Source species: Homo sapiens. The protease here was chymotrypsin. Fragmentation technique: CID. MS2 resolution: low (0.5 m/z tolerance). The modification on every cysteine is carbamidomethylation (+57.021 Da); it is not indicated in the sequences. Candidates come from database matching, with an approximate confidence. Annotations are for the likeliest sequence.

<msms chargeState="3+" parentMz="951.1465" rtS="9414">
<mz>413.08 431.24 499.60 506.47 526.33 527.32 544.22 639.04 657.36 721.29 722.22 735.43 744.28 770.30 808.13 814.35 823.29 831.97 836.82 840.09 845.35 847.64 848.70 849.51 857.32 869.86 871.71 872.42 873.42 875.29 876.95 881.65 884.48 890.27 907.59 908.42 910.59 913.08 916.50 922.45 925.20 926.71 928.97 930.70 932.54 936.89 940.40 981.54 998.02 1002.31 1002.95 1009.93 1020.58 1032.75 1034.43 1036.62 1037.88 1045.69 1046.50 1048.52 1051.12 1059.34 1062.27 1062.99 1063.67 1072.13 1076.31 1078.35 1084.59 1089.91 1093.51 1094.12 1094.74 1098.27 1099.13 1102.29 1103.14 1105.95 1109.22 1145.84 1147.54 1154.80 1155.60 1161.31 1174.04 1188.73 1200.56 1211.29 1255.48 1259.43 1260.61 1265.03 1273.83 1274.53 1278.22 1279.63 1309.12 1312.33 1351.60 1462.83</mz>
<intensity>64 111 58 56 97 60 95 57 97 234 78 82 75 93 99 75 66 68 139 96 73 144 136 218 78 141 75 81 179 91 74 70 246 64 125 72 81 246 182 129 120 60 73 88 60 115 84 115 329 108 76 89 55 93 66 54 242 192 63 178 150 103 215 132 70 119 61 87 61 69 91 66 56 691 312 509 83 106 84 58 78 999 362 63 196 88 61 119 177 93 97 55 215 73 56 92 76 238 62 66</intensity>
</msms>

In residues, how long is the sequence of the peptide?
26 amino acid residues.

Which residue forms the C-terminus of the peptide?
The residue is serine (S).

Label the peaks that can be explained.
y7: 721.29
y8: 849.51
y10: 1048.52
y16^2: 884.48
y18^2: 998.02
y19^2: 1062.99
y20^2: 1098.27
y21^2: 1154.80
y21^3: 770.30
y22^2: 1211.29
y24^2: 1312.33
y25^3: 913.08
b4: 431.24
b5: 544.22
b6: 657.36
b8: 857.32
b10: 1084.59
b18^2: 1002.31
b21^2: 1174.04
b23^2: 1273.83
b24^2: 1309.12
b24^3: 873.42
b4-H2O: 413.08
b5-H2O: 526.33
y24^3 or y16-H2O^2: 875.29
y7+i: 722.22

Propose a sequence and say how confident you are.
DLDSIIAEVKAQYEDIAQKSKAEAES (confidence 0.99)

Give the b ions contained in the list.
b4, b5, b6, b8, b10, b18, b21, b23 and b24.

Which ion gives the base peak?
Identity of m/z 1154.80: y21^2 - the last 21 residues (IAEVKAQYEDIAQKSKAEAES), charge 2+.

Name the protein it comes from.
Keratin, type II cytoskeletal 1 (KRT1, P04264), residues 346 to 371.

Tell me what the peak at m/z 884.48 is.
The peak at m/z 884.48 belongs to y16^2, i.e. the last 16 residues (AQYEDIAQKSKAEAES), charge 2+.